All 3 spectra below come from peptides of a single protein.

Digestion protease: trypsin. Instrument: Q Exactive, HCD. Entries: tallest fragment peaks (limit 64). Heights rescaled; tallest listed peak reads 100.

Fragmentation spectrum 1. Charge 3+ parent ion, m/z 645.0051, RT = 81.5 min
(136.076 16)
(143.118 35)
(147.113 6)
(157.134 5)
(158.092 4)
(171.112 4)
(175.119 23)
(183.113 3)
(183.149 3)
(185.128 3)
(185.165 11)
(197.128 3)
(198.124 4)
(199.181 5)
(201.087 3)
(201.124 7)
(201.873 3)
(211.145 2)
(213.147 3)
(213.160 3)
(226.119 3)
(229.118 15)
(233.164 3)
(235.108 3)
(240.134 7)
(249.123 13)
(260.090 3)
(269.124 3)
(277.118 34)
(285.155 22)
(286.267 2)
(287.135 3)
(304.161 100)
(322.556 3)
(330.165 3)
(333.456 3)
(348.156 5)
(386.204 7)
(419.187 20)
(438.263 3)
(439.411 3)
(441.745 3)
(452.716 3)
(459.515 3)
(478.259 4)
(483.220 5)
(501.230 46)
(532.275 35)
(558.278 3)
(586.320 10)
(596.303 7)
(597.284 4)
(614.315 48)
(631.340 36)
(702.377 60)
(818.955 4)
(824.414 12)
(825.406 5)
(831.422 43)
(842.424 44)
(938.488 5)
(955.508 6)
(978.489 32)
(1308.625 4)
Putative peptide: [Carbamidomethyl]-LNTDIIDIFEAVIDER (good, 85%)
Annotation: 304.16 -> y2, 702.38 -> y6, 614.32 -> b5, 501.23 -> b4, 842.42 -> b7, 831.42 -> y7, 631.34 -> y5, 532.28 -> y4, 143.12 -> a1, 277.12 -> internal-FE, 978.49 -> y8, 175.12 -> y1, 285.16 -> b2, 419.19 -> y3, 229.12 -> internal-DI, 249.12 -> internal-FE-CO, 824.41 -> b7-H2O, 185.17 -> internal-VI-CO, 586.32 -> a5, 386.20 -> b3, 596.30 -> b5-H2O, 201.12 -> internal-DI-CO, 955.51 -> b8, 825.41 -> b7-NH3, 483.22 -> b4-H2O, 938.49 -> b8-NH3, 348.16 -> internal-FEA, 158.09 -> y1-NH3, 171.11 -> b1, 597.28 -> b5-NH3, 201.09 -> internal-EA, 330.17 -> internal-TDI, 287.14 -> y2-NH3, 213.16 -> internal-VI

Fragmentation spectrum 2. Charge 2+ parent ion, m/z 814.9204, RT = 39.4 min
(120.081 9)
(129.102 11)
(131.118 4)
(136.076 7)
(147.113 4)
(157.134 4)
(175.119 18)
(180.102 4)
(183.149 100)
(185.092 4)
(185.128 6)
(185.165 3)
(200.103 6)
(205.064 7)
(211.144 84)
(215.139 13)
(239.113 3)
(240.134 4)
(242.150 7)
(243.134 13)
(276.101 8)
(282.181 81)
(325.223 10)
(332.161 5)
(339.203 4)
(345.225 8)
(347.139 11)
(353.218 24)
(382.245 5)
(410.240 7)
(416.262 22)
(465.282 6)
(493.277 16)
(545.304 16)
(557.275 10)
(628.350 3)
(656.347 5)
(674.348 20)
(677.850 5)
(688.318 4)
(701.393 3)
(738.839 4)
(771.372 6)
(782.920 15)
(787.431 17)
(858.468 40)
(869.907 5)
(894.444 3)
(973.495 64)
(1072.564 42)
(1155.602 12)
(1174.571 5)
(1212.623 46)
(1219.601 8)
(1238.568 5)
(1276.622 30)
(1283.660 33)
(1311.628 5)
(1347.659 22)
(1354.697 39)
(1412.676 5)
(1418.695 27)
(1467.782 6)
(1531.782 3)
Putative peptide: PLAAGM[Oxidation]VDALEEAGIR (firm, 99%)
Annotation: 183.15 -> a2, 211.14 -> b2, 282.18 -> b3, 973.50 -> y9, 1212.62 -> y12-CH4SO, 1072.56 -> y10, 858.47 -> y8, 1354.70 -> y14-CH4SO, 1283.66 -> y13-CH4SO, 1276.62 -> y12, 1418.70 -> y14, 353.22 -> b4, 1347.66 -> y13, 416.26 -> y4, 674.35 -> y6, 175.12 -> y1, 787.43 -> y7, 545.30 -> y5, 493.28 -> b6-CH4SO, 782.92 -> precursor-CH4SO++, 215.14 -> internal-LE-CO, 243.13 -> internal-LE, 1155.60 -> y11-CH4SO, 347.14 -> internal-AAGM[Oxidation], 325.22 -> a4, 557.28 -> b6, 345.23 -> y3, 1219.60 -> y11, 276.10 -> internal-AGM[Oxidation], 410.24 -> b5, 242.15 -> internal-AGI, 205.06 -> internal-GM[Oxidation], 1467.78 -> y15-CH4SO, 200.10 -> internal-AAG, 771.37 -> b8, 185.13 -> internal-LA, 656.35 -> b7, 382.25 -> a5, 157.13 -> internal-LA-CO, 1531.78 -> y15, 628.35 -> a7

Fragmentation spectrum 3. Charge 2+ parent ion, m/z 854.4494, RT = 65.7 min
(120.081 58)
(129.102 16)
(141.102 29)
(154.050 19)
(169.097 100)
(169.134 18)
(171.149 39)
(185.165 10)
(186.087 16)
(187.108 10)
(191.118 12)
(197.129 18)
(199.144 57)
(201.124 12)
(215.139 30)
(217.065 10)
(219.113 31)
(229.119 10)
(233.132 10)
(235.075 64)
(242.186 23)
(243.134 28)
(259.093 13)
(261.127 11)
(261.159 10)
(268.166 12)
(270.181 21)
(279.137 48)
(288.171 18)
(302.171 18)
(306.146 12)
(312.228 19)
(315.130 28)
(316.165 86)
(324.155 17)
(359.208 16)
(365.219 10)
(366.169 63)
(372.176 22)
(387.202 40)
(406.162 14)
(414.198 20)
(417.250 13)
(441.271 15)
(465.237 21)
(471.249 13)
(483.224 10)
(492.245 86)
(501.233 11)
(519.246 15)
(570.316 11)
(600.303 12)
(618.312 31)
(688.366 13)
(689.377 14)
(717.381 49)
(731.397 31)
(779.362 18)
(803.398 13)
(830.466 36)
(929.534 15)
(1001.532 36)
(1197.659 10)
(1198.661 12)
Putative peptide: VVIEEFLVGQEVSM[Oxidation]L (firm, 99%)
Annotation: 366.17 -> y3, 120.08 -> imm. F, 199.14 -> b2, 717.38 -> b6, 279.14 -> y2, 171.15 -> a2, 830.47 -> b7, 215.14 -> y2-CH4SO, 315.13 -> internal-GQE, 372.18 -> internal-IEE, 465.24 -> y4, 270.18 -> internal-LVG, 414.20 -> internal-VGQE, 312.23 -> b3, 302.17 -> y3-CH4SO, 779.36 -> y7, 519.25 -> internal-IEEF, 929.53 -> b8, 441.27 -> b4, 406.16 -> internal-EEF, 417.25 -> internal-FLVG, 570.32 -> b5, 261.13 -> y2-H2O

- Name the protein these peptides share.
  Phosphoribosylamine--glycine ligase (purD, A3DEU8, Acetivibrio thermocellus).

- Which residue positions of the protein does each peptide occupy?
  PLAAGMVDALEEAGIR (73-88), VVIEEFLVGQEVSML (182-196), LNTDIIDIFEAVIDER (300-315).

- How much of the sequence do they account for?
  Covered residues: 47/419 (11%).